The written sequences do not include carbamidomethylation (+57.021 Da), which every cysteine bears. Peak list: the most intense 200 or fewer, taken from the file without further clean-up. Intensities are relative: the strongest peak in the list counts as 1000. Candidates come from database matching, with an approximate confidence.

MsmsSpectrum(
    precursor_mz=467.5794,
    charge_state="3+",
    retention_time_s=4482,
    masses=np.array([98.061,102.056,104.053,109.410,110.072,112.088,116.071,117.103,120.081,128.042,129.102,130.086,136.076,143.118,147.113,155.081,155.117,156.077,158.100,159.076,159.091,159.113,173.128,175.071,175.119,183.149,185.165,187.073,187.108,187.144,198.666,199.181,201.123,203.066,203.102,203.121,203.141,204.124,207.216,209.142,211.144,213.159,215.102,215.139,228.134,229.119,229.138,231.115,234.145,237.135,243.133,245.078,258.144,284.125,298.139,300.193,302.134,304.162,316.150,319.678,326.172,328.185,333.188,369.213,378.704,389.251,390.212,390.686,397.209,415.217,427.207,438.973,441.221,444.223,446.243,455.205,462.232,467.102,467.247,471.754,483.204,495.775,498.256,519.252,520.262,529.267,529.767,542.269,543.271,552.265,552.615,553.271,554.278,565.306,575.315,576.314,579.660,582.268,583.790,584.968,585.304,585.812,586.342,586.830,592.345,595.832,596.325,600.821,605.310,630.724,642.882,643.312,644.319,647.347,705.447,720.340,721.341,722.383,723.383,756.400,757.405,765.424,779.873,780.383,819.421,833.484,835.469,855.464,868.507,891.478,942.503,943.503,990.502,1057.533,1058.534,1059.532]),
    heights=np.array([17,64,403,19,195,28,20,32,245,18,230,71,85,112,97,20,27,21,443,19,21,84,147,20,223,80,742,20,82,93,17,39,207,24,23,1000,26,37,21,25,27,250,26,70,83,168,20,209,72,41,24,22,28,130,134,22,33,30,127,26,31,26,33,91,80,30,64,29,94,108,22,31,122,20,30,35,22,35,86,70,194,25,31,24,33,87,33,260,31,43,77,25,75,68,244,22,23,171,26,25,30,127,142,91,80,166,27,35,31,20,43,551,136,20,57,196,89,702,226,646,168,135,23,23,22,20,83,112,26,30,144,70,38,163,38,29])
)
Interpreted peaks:
| m/z | ion |
|---|---|
| 175.119 | y1 |
| 304.162 | y2 |
| 441.221 | y3 |
| 542.269 | y4 |
| 643.312 | y5 |
| 756.400 | y6 |
| 378.704 | y6^2 |
| 855.464 | y7 |
| 942.503 | y8 |
| 471.754 | y8^2 |
| 1057.533 | y9 |
| 529.267 | y9^2 |
| 585.812 | y10^2 |
| 231.115 | b2 |
| 520.262 | y9-18^2 |
| 203.121 | a2 |
| 284.125 | internal DSV-18 |
| 298.139 | internal LDS-18 |
| 300.193 | internal SVL |
| 302.134 | internal DSV |
| 316.150 | internal LDS |
| 328.185 | internal VLD |
| 415.217 | internal VLDS |
| 102.056 | imm E |
| 104.053 | imm M |
| 110.072 | imm H |
| 112.088 | imm R-17 |
| 204.124 | a2 isotope |
| 529.767 | y9^2 isotope |
| 543.271 | y4 isotope |
| 644.319 | y5 isotope |
| 757.405 | y6 isotope |
| 943.503 | y8 isotope |
| 1058.534 | y9 isotope |
| 1059.532 | y9 2nd isotope |
Putative IDs:
- MVLDSVLTTHER, confident, 99%
Modified residues: none | Molecular formula: C59H101N17O20S | Precursor error: +2.4 ppm | Backbone bonds with an ion: 10 of 11 | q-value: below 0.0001 | Protein's organism: Mus musculus | Measured neutral mass: 1399.716 Da | Order not fixed by the main ion series: M1-V2

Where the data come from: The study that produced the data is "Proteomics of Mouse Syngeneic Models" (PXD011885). The biological material was derived from Mus musculus. Conditions of this sample: strain: EMT6; tumor type: breast cancer; extract: membrane-enriched fraction. Digestion: trypsin. Acquisition details: instrument Q Exactive, fragmentation HCD.